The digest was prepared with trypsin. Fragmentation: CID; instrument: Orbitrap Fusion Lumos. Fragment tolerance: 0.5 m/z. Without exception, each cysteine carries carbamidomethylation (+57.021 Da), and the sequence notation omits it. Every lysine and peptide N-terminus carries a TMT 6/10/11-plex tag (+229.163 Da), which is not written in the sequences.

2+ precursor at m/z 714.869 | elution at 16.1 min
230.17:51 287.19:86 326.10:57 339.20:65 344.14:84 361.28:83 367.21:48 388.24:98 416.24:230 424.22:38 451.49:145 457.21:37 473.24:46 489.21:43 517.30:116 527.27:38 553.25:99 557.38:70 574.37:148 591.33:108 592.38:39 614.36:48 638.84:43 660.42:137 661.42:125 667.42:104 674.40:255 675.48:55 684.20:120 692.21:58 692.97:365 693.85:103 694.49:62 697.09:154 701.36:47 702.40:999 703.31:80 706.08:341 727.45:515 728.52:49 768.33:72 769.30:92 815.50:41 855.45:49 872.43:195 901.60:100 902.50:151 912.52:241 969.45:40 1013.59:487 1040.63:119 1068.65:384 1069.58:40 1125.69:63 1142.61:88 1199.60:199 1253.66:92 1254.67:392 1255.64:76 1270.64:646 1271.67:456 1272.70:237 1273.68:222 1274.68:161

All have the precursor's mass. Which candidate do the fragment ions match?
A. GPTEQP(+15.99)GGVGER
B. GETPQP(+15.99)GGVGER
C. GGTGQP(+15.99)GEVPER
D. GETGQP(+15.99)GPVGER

GETGQP(+15.99)GPVGER, candidate D. Counting the matched b and y ions gives 14 for A, 17 for B, 5 for C and 20 for D.

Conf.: 0.90
Ions assigned: b5+ (702.40); y7+ (727.45); y10+ (1013.59); b11+ (1254.67); b9+ (1068.65); prec-H2O++ (706.08); a5+ (674.40); y9+ (912.52); b2+ (416.24); b7+ (872.43); b4+ (574.37); a9+ (1040.63); b3+ (517.30); a2+ (388.24); y11+ (1142.61); b1+ or y2-NH3+ (287.19); y3-NH3+ (344.14); y3+ (361.28); b5+ 13C (703.31); b11+ 13C (1255.64); y5+ (557.38); b10+ (1125.69); y7+ 13C (728.52); y6+ (614.36); a3+ (489.21); b6+ (815.50); b8+ (969.45); b9+ 13C (1069.58)